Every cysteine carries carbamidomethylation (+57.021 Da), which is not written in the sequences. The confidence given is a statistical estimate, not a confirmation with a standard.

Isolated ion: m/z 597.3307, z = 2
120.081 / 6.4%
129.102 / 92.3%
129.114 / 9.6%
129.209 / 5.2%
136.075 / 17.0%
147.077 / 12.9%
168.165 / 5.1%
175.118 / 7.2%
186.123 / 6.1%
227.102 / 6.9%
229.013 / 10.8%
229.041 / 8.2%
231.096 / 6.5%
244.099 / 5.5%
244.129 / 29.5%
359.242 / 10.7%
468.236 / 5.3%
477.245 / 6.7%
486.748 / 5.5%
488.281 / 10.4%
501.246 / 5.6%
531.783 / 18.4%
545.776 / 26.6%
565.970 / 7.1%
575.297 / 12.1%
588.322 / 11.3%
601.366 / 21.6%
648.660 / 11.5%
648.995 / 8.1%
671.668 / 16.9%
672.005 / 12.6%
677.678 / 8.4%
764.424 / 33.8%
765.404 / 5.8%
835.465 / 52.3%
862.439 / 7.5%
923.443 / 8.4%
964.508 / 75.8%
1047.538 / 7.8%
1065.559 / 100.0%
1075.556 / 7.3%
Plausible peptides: {"KTEAYLEAIR": "99%"}
Monoisotopic mass: 1192.6452 Da
Error: +1.4 ppm
Share of listed intensity explained: 50%
Backbone bonds with an ion: 8 of 9
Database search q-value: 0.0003
Source protein: Secretogranin-3 (SCG3, Q8WXD2)
Species: Homo sapiens
Neutral mass: 1192.647 Da
Fragment annotation: immonium R = 129.114, immonium Y = 136.075, y1 = 175.118, int(TE) = 231.096, y3 = 359.242, y4 = 488.281, precursor-H2O++ = 588.322, y5 = 601.366, y6 = 764.424, y7 = 835.465, y8 = 964.508, y9-H2O = 1047.538, y9 = 1065.559

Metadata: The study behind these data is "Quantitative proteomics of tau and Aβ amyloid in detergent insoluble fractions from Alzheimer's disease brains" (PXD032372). The sample was prepared from Homo sapiens. Protein cleavage by Lys-N. Acquired on Orbitrap Eclipse with HCD.